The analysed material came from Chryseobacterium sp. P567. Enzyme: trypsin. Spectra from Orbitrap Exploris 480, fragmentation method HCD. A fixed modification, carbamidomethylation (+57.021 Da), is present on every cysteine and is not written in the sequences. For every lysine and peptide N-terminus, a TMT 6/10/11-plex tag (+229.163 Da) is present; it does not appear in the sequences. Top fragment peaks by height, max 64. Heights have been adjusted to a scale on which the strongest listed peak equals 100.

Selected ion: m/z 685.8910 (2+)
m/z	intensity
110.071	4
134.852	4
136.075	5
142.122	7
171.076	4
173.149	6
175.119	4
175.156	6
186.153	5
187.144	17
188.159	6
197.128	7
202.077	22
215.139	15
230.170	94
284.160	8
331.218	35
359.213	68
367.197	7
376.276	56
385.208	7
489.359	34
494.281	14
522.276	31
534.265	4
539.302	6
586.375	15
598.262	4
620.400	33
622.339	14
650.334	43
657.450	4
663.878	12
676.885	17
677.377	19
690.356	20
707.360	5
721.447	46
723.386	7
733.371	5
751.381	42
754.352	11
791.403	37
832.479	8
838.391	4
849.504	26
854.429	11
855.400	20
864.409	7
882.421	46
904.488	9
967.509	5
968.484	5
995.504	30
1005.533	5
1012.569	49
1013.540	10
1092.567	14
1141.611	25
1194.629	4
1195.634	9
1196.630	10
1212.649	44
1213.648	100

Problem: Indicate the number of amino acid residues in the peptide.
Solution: It has 7 residues.

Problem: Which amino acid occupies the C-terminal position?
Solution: Lysine, K.

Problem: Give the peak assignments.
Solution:
136.075: immonium Y
230.170: tag ion
331.218: a1+
359.213: b1+
376.276: y1+
489.359: y2+
494.281: a2+
522.276: b2+
620.400: y3+
622.339: a3+
650.334: b3+
676.885: precursor-H2O++
677.377: precursor-NH3++
721.447: y4+
723.386: a4+
733.371: b4-H2O+
751.381: b4+
832.479: y5-NH3+
849.504: y5+
854.429: a5+
864.409: b5-H2O+
882.421: b5+
967.509: a6+
995.504: b6+
1012.569: y6+

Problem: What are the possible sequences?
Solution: EYQTMLK - 99%

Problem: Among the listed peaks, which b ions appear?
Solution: b1, b2, b3, b4, b5 and b6.

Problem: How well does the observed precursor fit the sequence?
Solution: Theoretical m/z 685.8913; mass error -0.5 ppm.